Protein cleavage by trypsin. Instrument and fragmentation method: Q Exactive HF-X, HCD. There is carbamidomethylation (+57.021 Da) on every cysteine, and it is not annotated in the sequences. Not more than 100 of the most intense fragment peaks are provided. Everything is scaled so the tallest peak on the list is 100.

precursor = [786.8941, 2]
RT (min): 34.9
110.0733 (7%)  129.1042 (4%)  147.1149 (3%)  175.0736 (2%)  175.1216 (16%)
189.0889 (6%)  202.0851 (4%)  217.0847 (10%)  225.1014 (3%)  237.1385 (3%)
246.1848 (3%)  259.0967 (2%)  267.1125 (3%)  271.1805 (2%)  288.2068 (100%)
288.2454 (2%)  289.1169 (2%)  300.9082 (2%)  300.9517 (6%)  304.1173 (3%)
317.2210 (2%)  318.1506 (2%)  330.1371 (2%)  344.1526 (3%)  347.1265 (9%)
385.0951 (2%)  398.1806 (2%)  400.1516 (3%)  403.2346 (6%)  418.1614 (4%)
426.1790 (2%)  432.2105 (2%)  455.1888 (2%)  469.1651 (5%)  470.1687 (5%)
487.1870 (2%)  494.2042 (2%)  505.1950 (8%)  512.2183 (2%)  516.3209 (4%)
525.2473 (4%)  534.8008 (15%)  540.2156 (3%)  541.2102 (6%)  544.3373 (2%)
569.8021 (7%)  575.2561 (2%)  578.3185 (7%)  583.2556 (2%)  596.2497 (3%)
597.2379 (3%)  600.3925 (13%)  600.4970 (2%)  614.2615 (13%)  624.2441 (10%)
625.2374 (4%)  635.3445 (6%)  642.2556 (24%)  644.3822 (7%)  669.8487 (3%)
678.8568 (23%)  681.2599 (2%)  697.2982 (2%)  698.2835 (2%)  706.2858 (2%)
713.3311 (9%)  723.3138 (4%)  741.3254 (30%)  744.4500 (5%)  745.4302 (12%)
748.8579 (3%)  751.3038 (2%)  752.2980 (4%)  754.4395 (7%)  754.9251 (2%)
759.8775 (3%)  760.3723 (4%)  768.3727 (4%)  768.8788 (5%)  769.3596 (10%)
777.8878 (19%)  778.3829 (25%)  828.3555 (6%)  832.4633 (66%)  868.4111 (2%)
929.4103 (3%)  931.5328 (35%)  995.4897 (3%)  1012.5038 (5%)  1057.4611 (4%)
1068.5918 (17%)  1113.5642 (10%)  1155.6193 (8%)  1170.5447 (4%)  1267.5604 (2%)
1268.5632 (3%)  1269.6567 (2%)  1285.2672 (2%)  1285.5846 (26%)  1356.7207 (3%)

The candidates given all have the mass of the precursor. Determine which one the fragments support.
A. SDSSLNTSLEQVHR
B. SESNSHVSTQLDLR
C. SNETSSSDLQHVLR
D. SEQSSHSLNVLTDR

B

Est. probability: 0.99
Ion assignments: 288.2068 (y2) | 832.4633 (y7) | 931.5328 (y8) | 741.3254 (b7) | 1285.5846 (b12) | 778.3829 (p-NH3^2) | 642.2556 (b6) | 678.8568 (y12^2) | 777.8878 (p-H2O^2) | 1068.5918 (y9) | 175.1216 (y1) | 534.8008 (y9^2) | 614.2615 (a6) | 745.4302 (y6) | 624.2441 (b6-H2O) | 217.0847 (b2) | 713.3311 (a7) | 1155.6193 (y10) | 505.1950 (b5) | 569.8021 (y10-NH3^2) | 578.3185 (y10^2) | 110.0733 (Imm-H) | 644.3822 (y5) | 403.2346 (y3) | 635.3445 (y11^2) | 189.0889 (a2) | 828.3555 (b8) | 1057.4611 (b10) | 723.3138 (b7-H2O) | 418.1614 (b4) | 516.3209 (y4) | 1170.5447 (b11) | 202.0851 (SN internal) | 225.1014 (SH internal) | 669.8487 (y12-H2O^2) | 304.1173 (b3) | 237.1385 (HV internal) | 1268.5632 (b12-NH3) | 400.1516 (b4-H2O) | 929.4103 (b9) | 271.1805 (y2-NH3) | 1269.6567 (y11) | 487.1870 (b5-H2O) | 426.1790 (SNSH internal) | 289.1169 (SNS internal) | 1267.5604 (b12-H2O)